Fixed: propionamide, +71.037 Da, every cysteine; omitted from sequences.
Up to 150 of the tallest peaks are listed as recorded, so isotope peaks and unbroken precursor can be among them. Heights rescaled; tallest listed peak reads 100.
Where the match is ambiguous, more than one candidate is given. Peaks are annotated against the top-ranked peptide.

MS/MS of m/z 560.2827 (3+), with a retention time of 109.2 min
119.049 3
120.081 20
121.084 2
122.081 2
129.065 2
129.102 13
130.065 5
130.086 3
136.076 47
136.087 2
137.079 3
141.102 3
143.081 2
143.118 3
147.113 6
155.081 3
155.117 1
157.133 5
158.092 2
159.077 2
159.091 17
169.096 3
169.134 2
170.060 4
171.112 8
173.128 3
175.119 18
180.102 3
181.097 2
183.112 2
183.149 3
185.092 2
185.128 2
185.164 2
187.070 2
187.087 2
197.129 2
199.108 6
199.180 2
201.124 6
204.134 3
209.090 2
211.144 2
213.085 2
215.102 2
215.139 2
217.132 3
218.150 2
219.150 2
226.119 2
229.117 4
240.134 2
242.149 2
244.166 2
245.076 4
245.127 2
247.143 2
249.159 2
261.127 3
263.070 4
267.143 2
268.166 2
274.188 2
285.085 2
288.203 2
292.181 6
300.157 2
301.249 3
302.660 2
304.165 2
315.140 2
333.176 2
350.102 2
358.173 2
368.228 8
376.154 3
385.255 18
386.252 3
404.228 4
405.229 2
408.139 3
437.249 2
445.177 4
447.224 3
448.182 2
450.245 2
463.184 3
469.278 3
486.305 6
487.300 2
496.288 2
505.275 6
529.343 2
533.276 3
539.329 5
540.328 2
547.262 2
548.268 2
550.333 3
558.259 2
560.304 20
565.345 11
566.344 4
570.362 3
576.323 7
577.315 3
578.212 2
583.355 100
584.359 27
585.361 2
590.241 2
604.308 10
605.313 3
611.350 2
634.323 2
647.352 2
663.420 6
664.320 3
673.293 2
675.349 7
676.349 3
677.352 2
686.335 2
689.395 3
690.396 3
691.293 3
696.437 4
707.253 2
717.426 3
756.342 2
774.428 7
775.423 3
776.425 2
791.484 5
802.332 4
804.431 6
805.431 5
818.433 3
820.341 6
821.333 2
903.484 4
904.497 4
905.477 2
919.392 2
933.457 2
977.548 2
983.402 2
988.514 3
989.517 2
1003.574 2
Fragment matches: 175.119 y1; 288.203 y2; 385.255 y3; 486.305 y4; 583.355 y5; 292.181 y5 2+; 696.437 y6; 261.127 b2; 376.154 b3; 463.184 b4; 691.293 b6; 820.341 b7; 983.402 b8; 158.092 y1-NH3; 368.228 y3-NH3; 469.278 y4-NH3; 565.345 y5-H2O; 197.129 b2-CH4SO; 445.177 b4-H2O; 558.259 b5-H2O; 756.342 b7-CH4SO; 802.332 b7-H2O; 171.112 internal PT-CO; 173.128 internal SI-CO; 181.097 internal PT-H2O; 183.112 internal SI-H2O; 183.149 internal IP-CO; 199.108 internal PT; 201.124 internal SI; 211.144 internal IP; 229.117 internal ID; 245.076 internal DE; 263.070 internal M(+15.99)D; 350.102 internal M(+15.99)DS; 408.139 internal DEY; 136.076 Y immonium; 137.079 Y immonium isotope; 566.344 y5-H2O isotope; 584.359 y5 isotope; 585.361 y5 2nd isotope
Call: LM(+15.99)DSIDEYIPTPIR
Posterior probability: 0.99
Not ruled out: none
Backbone bonds with an ion: 11 of 13; From protein: Elongation factor Tu, chloroplastic (tufA, R9ZS77); Location: 201-214

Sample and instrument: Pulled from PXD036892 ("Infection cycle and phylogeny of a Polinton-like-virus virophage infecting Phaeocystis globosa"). The study isolates and characterises a virophage (PgVV-14T) that co-infects the alga Phaeocystis globosa together with the giant virus PgV-14T. Proteomics was done on purified viral particles, a virophage-only lysate, and infected versus control cells at early, middle and late infection (4, 6 and 8 h). Recorded for this sample: method: Q Exactive HF. Peptides were generated by digestion with trypsin. Fragmentation = HCD.